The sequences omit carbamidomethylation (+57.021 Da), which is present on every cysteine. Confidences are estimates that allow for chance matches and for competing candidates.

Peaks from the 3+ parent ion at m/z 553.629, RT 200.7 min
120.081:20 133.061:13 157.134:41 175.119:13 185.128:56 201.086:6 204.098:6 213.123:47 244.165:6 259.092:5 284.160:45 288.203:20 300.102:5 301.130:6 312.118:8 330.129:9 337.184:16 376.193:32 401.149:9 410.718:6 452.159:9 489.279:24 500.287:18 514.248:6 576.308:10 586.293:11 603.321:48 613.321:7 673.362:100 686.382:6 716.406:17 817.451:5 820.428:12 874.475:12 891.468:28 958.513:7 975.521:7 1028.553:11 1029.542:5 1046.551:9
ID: ALEEAVATGTLNLSNR 99%
Mods: none | Molecular formula: C69H119N21O26 | Theoretical neutral mass: 1657.8635 Da | Taxon: Homo sapiens | Observed mass: 1657.865 Da | Order taken from the database: A1-L2, E4-A5, S14-N15
Matched peaks:
673.362	y13^2
185.128	b2
603.321	y5
157.134	a2
376.193	y3
489.279	y4
716.406	y6
175.119	y1
874.475	y8
586.293	y5-NH3
1028.553	y10-H2O
330.129	internal EEA
1046.551	y10
312.118	internal EEA-H2O
613.321	b6
975.521	y9
514.248	b5
201.086	internal EA
1029.542	y10-NH3
817.451	y7
259.092	internal EE

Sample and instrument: The analysed material came from Homo sapiens. Sample conditions: material: peripheral blood mononuclear cell nuclear extract; treatment: none (nuclear proteome); extract: nuclear extract, FASP digest; method: label-free, SAX fractionation; fraction: SAX pH 11. Digestion was done with trypsin. The peptide ions were fragmented by HCD.